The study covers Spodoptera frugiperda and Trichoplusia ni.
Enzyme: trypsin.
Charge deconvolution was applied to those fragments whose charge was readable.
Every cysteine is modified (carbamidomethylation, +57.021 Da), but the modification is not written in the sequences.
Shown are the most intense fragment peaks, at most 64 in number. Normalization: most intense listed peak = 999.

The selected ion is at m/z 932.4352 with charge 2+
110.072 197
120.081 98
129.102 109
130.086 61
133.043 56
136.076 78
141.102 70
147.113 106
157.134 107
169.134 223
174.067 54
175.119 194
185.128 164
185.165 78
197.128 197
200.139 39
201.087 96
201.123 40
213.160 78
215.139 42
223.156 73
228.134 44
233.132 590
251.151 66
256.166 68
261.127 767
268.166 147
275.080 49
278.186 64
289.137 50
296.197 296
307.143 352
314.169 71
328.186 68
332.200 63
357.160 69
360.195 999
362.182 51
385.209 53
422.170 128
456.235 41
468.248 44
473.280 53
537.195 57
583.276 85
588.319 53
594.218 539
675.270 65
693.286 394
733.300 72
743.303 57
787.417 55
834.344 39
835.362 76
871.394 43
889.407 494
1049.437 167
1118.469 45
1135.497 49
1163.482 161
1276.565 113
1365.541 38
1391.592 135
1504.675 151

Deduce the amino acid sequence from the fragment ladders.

Given a precursor m/z of 932.4352 and a charge of 2+, the neutral mass equals 1862.856 Da.

Starting from water plus a proton (19.018), the y series reads from the C-terminus:
y1 147.113: +128.095 = K
y2 307.143: +160.030 = C(+57.02)
y3 422.170: +115.027 = D
y4 537.195: +115.025 = D
y5 594.218: +57.023 = G
y6 693.286: +99.068 = V
y8 889.407: +196.121 = perhaps P + V (order unknown)
y9 1049.437: +160.030 = C(+57.02)
y10 1163.482: +114.045 = N
y11 1276.565: +113.083 = L/I
y12 1391.592: +115.027 = D
y13 1504.675: +113.083 = L/I
Remainder from the last y ion to MH+: 359.19 = a gap, not read here

b series, reading in from the N-terminus, initial value a proton (1.007):
b2 261.127: +260.120 = perhaps L/I + M(+15.99), or P + Y (order unknown)
b3 360.195: +99.068 = V
b4 473.280: +113.085 = L/I

Sequence with mass gaps: [260.120]VLDLNC[196.121]VGDDCK. Mass does not tell L from I, so L stands for either.

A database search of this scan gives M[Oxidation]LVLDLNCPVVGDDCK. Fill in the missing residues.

260.120 Da is M[Oxidation]L, whose residues add up to 260.119.
196.121 Da is PV, whose residues add up to 196.121.
The whole peptide comes to 1862.858 Da, against 1862.856 measured.

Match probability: 0.99
Peak assignments:
* 147.113 = y1
* 307.143 = y2
* 422.170 = y3
* 537.195 = y4
* 594.218 = y5
* 693.286 = y6
* 889.407 = y8
* 1049.437 = y9
* 1163.482 = y10
* 1276.565 = y11
* 1391.592 = y12
* 1504.675 = y13
* 261.127 = b2
* 360.195 = b3
* 473.280 = b4
* 129.102 = y1-H2O
* 130.086 = y1-NH3
* 675.270 = y6-H2O
* 871.394 = y8-H2O
* 197.128 = b2-CH4SO
* 296.197 = b3-CH4SO
* 233.132 = a2
* 332.200 = a3
* 185.165 = LV-CO internal
* 200.139 = LN-CO internal
* 213.160 = LV internal
* 228.134 = LN internal
* 256.166 = VVG internal
* 275.080 = NC internal
* 328.186 = VLD internal
* 357.160 = CPV internal
* 468.248 = PVVGD internal
* 583.276 = PVVGDD internal
* 133.043 = immonium C(cam)